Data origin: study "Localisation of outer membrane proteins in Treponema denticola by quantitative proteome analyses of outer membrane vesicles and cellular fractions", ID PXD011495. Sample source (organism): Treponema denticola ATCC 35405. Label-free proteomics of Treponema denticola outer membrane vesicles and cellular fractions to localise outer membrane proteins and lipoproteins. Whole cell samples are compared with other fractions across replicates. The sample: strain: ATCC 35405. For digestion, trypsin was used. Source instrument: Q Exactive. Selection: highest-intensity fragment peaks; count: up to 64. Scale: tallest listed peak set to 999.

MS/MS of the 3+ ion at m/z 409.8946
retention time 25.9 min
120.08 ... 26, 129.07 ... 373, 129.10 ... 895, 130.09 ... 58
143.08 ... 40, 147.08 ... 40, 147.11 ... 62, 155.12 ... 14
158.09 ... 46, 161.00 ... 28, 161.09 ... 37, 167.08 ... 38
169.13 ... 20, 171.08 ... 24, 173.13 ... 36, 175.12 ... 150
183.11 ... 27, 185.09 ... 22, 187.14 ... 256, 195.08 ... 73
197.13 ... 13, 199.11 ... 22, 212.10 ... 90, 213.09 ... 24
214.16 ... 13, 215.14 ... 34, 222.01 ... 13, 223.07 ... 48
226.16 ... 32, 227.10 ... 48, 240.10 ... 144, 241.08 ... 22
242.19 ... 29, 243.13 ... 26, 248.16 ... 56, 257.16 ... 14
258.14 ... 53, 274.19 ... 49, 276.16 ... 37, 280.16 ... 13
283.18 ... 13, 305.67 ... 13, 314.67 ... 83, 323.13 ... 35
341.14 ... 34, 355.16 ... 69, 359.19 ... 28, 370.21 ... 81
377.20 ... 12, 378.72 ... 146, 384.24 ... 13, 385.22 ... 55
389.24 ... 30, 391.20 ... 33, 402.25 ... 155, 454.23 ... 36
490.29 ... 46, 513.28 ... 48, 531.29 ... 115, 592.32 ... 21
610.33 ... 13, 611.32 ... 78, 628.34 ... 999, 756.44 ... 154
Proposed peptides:
- EQTIKPEQVR, near certain, 99%
Modifications: none; Molecular formula: C52H90N16O18; Calculated monoisotopic mass: 1226.6619 Da; Precursor mass error: +0.1 ppm; Intensity explained: 55%; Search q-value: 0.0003; Source protein: Uncharacterized protein (TDE_0843, Q73PF6); Measured neutral mass: 1226.662 Da; Order taken from the database: E1-I4
Peaks accounted for:
  158.09 y1-NH3
  175.12 y1
  187.14 TI-CO internal
  197.13 TI-H2O internal
  199.11 PE-CO internal
  215.14 TI internal
  226.16 KP internal
  227.10 PE internal
  240.10 b2-H2O
  241.08 b2-NH3
  242.19 IK internal
  257.16 y2-NH3
  274.19 y2
  305.67 y5-H2O++
  314.67 y5++
  341.14 b3-H2O
  355.16 PEQ internal
  370.21 y6-NH3++
  378.72 y6++
  384.24 y3-H2O
  385.22 y3-NH3
  402.25 y3
  454.23 b4-H2O
  513.28 y4-H2O
  531.29 y4
  610.33 y5-H2O
  611.32 y5-NH3
  628.34 y5
  756.44 y6